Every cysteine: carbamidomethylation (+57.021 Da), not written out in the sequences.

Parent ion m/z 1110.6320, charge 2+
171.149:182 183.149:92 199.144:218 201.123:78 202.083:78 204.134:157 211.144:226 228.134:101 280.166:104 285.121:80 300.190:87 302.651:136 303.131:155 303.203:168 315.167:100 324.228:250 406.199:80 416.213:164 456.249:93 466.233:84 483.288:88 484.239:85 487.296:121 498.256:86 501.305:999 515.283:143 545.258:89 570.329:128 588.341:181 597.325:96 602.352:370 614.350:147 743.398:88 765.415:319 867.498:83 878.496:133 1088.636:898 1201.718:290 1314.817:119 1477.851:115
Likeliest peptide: VVTSNLEYLLPLIYTPTVGK - high
Modified residues: none
Formula: C105H170N22O30
Theoretical neutral mass: 2219.2453 Da
Protein: NADP dependent malic enzyme (EmuJ_000695200, A0A068Y3R1)
Species: Echinococcus multilocularis
Observed mass: 2219.249 Da
Fragment annotation: a2 (171.15) | LP-CO internal (183.15) | b2 (199.14) | VT internal (201.12) | SN internal (202.08) | y2 (204.13) | LP internal (211.14) | NL internal (228.13) | TSN-H2O internal (285.12) | b3 (300.19) | TSN internal (303.13) | y3 (303.20) | SNL internal (315.17) | LLP internal (324.23) | LEY internal (406.20) | TSNL internal (416.21) | y5-H2O (483.29) | b5-NH3 (484.24) | y5 (501.31) | PLIYT internal (588.34) | b6-NH3 (597.33) | y6 (602.35) | b6 (614.35) | b7 (743.40) | y7 (765.42) | y8 (878.50) | y10 (1088.64) | y11 (1201.72) | y12 (1314.82) | y13 (1477.85)

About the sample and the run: Origin (species): Echinococcus multilocularis. Recorded for this sample: material: metacestode vesicle tissue; method: nanoLC C18, Q Exactive, data-dependent label-free. Enzymatic digestion was performed using trypsin. Tandem mass spectra were obtained by HCD.